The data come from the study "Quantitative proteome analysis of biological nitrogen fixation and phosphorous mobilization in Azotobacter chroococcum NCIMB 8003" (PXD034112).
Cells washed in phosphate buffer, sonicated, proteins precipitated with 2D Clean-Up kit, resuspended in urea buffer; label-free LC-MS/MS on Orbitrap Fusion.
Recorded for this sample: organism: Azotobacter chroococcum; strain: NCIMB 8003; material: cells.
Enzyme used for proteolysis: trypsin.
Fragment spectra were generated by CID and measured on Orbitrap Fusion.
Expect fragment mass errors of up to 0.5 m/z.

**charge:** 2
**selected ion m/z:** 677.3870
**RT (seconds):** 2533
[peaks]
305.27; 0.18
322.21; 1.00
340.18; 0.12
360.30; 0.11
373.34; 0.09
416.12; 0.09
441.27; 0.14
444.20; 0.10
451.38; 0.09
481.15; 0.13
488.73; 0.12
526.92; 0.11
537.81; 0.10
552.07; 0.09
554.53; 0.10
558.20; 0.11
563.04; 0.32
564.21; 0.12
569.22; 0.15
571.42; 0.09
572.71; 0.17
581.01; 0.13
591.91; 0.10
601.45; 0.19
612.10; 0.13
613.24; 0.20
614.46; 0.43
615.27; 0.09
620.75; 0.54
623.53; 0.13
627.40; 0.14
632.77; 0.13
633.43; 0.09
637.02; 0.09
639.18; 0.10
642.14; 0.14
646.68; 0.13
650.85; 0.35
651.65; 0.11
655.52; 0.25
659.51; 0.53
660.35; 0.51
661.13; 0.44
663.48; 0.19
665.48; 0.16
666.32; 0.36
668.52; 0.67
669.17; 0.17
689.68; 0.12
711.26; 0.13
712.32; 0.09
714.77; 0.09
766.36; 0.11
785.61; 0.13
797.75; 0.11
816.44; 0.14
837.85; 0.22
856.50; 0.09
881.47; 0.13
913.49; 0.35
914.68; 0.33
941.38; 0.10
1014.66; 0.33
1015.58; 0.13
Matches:
1. NPQTGAALQIAAAK: more likely than not, 75%
2. NPQTGAAIQIAAAK: less likely, 20%
Fragment ions, taking the likeliest candidate: 322.21 [b3-H2O], 340.18 [b3], 360.30 [y4], 441.27 [b4], 569.22 [b6], 601.45 [y6], 620.75 [y13^2], 668.52 [prec-H2O^2], 785.61 [y8], 856.50 [y9], 881.47 [b9], 913.49 [y10], 1014.66 [y11], 1015.58 [y11 13C]